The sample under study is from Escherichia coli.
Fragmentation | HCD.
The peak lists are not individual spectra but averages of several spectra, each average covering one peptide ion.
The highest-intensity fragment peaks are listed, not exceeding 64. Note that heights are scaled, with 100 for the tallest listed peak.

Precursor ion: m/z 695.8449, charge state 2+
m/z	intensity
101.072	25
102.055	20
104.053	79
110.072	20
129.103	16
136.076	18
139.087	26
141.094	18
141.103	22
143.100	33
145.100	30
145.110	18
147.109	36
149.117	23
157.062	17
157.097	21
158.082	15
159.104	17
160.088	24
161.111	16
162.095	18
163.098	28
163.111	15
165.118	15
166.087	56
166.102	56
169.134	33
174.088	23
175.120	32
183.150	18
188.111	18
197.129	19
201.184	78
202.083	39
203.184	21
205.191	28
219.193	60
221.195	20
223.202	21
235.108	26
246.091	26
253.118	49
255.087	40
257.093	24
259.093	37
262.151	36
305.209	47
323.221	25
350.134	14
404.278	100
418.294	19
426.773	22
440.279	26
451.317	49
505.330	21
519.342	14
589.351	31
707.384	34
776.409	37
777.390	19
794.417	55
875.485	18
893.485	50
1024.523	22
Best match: [+304.2054]-VTSN[+0.9840]SVMNSF, confident, 99%
Calculated monoisotopic mass: 1389.6753 Da; Matched intensity: 32%; Bond coverage: 8 of 9; Source protein: Cytochrome bo(3) ubiquinol oxidase subunit 2 (cyoA, P0ABJ1); Species: Escherichia coli
Peaks accounted for:
404.278,b1
104.053,Imm-M
166.087,y1
794.417,b5
893.485,b6
253.118,y2
305.209,tag ion
776.409,b5-H2O
707.384,b4
235.108,y2-H2O
1024.523,b7
505.330,b2
777.390,b5-NH3
875.485,b6-H2O
350.134,y3-NH3